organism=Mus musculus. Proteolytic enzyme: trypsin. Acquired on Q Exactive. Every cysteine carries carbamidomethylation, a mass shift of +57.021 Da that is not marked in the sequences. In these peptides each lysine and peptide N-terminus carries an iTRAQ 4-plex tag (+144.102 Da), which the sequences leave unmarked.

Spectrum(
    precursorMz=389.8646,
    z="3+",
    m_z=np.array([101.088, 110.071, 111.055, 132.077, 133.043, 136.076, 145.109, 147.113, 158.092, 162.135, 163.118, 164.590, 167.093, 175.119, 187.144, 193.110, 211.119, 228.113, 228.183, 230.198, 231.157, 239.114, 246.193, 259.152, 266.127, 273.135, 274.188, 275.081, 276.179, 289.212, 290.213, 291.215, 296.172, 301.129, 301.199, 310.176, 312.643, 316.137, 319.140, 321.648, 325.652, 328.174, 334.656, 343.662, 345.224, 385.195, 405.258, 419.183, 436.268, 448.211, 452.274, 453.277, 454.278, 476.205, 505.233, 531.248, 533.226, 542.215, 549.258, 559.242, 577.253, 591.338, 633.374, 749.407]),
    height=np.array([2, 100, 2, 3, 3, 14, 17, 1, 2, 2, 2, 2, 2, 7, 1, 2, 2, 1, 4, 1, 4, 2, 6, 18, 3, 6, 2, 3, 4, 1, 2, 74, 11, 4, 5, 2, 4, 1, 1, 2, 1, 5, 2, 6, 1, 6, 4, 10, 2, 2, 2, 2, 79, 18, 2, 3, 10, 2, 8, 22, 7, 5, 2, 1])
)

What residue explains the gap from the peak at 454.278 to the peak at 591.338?
The residue matching the gap of 137.060 is histidine (H), residue mass 137.059.

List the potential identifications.
1. NCGTHYK	0.99

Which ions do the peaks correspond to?
immonium H 110.071
immonium C(cam) 133.043
immonium Y 136.076
tag ion 145.109
internal TH-CO 211.119
a1 231.157
internal TH 239.114
b1 259.152
internal HY-CO 273.135
y1-NH3 274.188
y1 291.215
y3(2+) 296.172
internal HY 301.129
b2 419.183
y2-H2O 436.268
a3 448.211
y2 454.278
b3 476.205
a4 549.258
b4-H2O 559.242
b4 577.253
y3 591.338
y5 749.407